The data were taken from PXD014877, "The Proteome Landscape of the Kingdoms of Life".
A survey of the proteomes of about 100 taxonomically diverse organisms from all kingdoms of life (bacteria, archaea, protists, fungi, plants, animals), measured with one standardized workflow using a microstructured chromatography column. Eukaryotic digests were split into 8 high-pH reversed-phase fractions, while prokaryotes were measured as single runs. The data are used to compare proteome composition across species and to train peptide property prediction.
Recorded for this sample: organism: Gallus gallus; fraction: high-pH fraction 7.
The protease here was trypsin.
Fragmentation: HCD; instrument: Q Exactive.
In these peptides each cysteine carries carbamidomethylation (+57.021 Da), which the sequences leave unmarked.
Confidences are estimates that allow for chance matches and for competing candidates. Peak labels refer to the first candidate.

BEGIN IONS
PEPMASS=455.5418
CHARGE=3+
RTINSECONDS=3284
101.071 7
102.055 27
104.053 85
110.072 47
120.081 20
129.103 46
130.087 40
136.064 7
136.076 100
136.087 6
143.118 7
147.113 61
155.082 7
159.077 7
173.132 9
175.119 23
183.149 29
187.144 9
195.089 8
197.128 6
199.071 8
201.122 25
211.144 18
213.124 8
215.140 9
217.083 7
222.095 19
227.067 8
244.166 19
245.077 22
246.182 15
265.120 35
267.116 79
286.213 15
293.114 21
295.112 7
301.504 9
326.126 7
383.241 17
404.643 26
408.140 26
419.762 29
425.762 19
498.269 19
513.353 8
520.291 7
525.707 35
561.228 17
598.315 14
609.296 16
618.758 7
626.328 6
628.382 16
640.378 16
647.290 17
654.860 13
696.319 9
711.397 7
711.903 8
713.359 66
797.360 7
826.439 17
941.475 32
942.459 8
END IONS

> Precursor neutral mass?
Mass (neutral) 1363.604 Da, computed as (m/z − 1.00728) × 3.

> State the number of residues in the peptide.
A total of 11 residues.

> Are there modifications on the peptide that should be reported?
No, none to report.

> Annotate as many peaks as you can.
y1 147.113
y2 246.182
y3 383.241
y4 498.269
y5 626.328
y6 713.359
y7 826.439
y8 941.475
b2 295.112
y1-H2O 129.103
y1-NH3 130.087
y5-NH3 609.296
a2 267.116
internal-IS 201.122
internal-ED-CO 217.083
internal-ED-H2O 227.067
internal-ED 245.077
internal-YE-CO 265.120
internal-YE 293.114
internal-YED 408.140
imm Q 101.071
imm E 102.055
imm M 104.053
imm H 110.072
imm Y 136.076

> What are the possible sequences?
MYEDISQDHVK
Assignment confidence: 0.99

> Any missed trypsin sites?
The peptide contains none.